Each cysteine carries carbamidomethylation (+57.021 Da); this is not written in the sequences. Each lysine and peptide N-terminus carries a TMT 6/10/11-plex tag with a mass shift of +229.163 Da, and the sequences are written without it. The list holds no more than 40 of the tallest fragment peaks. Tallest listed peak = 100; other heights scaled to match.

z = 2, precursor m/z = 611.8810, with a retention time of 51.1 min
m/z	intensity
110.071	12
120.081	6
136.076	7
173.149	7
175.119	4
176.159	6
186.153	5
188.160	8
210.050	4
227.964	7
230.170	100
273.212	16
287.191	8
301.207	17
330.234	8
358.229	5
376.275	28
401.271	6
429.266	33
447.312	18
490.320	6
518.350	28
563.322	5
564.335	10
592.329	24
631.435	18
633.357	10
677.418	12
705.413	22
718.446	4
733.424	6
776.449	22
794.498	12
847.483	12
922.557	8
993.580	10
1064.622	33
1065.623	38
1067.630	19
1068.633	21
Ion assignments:
136.076  immonium Y
230.170  whole tag
273.212  a1
301.207  b1
376.275  y1
401.271  a2
429.266  b2
447.312  y2
518.350  y3
564.335  a3
592.329  b3
631.435  y4
677.418  a4
705.413  b4
776.449  b5
794.498  y5
847.483  b6
922.557  y6
Match: AQYLAAK 0.99
Mods: only the fixed ones
Formula: C51[13C]8H97N11[15N]2O14
Intensity explained: 63%
Backbone bonds with an ion: 6 of 6
Protein: CCR4-NOT transcription complex subunit 3 (Not3, Q7K126)
Position in protein: 774-780
Observed mass: 1221.747 Da

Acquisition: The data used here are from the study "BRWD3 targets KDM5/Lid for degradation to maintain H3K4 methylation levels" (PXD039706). The biological source of the sample is Drosophila melanogaster. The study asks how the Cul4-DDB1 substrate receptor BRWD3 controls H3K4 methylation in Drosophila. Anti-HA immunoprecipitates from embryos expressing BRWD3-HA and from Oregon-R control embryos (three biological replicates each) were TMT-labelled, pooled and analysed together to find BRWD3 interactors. Conditions of this sample: material: embryos; time: 18-24 h after egg laying; extract: anti-HA immunoprecipitation; mixed conditions: BRWD3-HA IP and Oregon-R control IP, 3 replicates each. The proteins were cleaved with trypsin. Precursors were fragmented using HCD; instrument: Orbitrap Fusion.